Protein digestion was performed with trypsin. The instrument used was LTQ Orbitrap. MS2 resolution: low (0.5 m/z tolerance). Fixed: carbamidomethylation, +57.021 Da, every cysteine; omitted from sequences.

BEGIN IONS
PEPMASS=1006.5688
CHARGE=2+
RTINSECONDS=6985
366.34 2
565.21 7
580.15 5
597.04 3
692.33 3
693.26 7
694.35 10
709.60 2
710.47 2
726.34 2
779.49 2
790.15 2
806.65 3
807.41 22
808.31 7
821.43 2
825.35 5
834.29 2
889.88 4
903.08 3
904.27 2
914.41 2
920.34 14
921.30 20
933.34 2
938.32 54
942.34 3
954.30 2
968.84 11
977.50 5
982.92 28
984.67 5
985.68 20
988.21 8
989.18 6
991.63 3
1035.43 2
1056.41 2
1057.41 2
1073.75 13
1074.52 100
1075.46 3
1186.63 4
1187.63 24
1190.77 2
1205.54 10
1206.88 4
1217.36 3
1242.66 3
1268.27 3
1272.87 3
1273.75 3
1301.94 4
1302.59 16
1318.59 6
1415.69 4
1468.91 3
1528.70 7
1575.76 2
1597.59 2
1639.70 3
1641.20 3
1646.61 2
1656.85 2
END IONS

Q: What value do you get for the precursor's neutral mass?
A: 2011.123 Da, from (m/z − 1.00728) × 2.

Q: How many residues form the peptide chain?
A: A total of 20 residues.

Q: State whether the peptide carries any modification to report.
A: Yes, this peptide has a heavy SILAC label on R20.

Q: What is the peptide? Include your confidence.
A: GANIQLLDLPGIIEGAAQGR(+6.02)
ID confidence: 99%
Runners-up: -

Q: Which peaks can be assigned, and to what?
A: 565.21 is y6 | 580.15 is b6-NH3 | 692.33 is b7-H2O | 693.26 is b7-NH3 | 694.35 is y7 | 710.47 is b7 | 807.41 is y8 or b8-H2O | 825.35 is b8 | 920.34 is y9 or b9-H2O | 921.30 is b9-NH3 | 938.32 is b9 | 968.84 is y19-H2O 2+ | 977.50 is y10 | 1035.43 is b10 | 1056.41 is y11-H2O | 1074.52 is y11 | 1187.63 is y12 | 1205.54 is b12 | 1302.59 is y13 | 1318.59 is b13 | 1415.69 is y14 | 1528.70 is y15 | 1575.76 is b16 | 1656.85 is y16

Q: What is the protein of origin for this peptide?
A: Developmentally-regulated GTP-binding protein 2 (Drg2, Q9QXB9), residues 108 to 127.